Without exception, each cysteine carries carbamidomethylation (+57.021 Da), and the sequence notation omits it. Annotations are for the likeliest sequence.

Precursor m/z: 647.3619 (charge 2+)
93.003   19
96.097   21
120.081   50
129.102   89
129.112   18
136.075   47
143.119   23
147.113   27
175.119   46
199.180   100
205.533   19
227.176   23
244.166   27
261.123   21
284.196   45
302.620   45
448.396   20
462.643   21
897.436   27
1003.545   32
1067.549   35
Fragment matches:
y1-H2O+	129.102
imm(Y)	136.075
y1+	147.113
a2+	199.180
b2+	227.176
y2+	244.166
b3+	284.196
y7+	897.436
y9-CH4SO+	1003.545
y9+	1067.549
Rank 1: LLGIEYM[+15.9949]ITPK
Probability: 0.99
PTMs: oxidation on M7 | Molecular formula: C60H100N12O17S | Calculated monoisotopic mass: 1292.7050 Da | Species: Aspergillus brasiliensis | Neutral mass: 1292.709 Da | Order not shown by the fragments: E5-T9

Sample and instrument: Sample from Aspergillus brasiliensis CBS 101740. Sample details: strain: CBS 101740; material: conidia; treatment: pulsed light; dose: 1.24 J/cm2. enzyme=trypsin. Instrument used: Q Exactive HF.